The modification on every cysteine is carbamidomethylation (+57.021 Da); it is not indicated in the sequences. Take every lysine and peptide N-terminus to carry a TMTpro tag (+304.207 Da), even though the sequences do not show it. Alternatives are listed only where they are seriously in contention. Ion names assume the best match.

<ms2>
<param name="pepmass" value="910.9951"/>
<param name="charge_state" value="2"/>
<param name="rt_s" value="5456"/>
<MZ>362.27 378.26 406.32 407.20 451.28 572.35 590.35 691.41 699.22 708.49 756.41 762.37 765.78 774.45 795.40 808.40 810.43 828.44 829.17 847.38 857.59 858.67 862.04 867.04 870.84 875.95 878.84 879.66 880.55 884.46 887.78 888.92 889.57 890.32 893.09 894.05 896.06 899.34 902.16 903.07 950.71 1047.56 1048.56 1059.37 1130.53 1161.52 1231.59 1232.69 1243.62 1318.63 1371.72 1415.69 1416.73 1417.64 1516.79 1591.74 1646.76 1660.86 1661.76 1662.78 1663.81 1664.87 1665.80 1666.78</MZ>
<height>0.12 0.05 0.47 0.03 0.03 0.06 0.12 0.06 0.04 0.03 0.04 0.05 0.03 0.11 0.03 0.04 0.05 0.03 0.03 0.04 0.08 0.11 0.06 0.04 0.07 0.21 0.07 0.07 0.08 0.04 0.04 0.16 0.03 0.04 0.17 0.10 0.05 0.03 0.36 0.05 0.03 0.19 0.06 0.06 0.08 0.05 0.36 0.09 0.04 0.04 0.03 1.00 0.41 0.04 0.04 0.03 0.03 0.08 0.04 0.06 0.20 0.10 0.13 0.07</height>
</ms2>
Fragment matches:
  691.41 y5+
  762.37 y6+ +A
  1047.56 y9+ +PST
  1231.59 y11+ +PS
  1318.63 y12+ +S
  1415.69 y13+ +P
  708.49 y13++
  406.32 b1+ +T
  590.35 b3+ +PS
  774.45 b5+ +PS
  1130.53 b9+
  1243.62 b10+ +L
  1371.72 b11+ +Q
  1646.76 b13+ +QF
  572.35 b3-H2O+
  756.41 b5-H2O+
  378.26 a1+
  902.16 precursor-H2O++
  407.20 b1+ iso1
  1048.56 y9+ iso1
  1232.69 y11+ iso1
  1416.73 y13+ iso1
Best hit: TPSPSPSTALQQFR (prob. 0.99)
PTMs: only the fixed ones; Chemical formula: C74[13C]7H130N20[15N]2O25; Monoisotopic mass: 1819.9753 Da; Error: +0.2 ppm; Explained intensity: 56%; Bond coverage: 9 of 13; Organism: Homo sapiens; Residues the ladder does not order: P4-S5, P6-T8, Q12-F13

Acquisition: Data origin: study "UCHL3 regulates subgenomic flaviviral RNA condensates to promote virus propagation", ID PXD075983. The sample is from Homo sapiens. Experimental condition: strain: HEK293; material: streptavidin pulldown of cell lysate; extract: biotinylated proteins (BASU proximity labelling, streptavidin enrichment); mixed conditions: ZIKV sfRNA-BoxB or control RNA motif, Zika virus or mock infection. Proteins were cut into peptides with trypsin. Peptides were fragmented with CID and the spectra were recorded on Q Exactive HF. The fragment scans are low resolution (about ±0.5 m/z).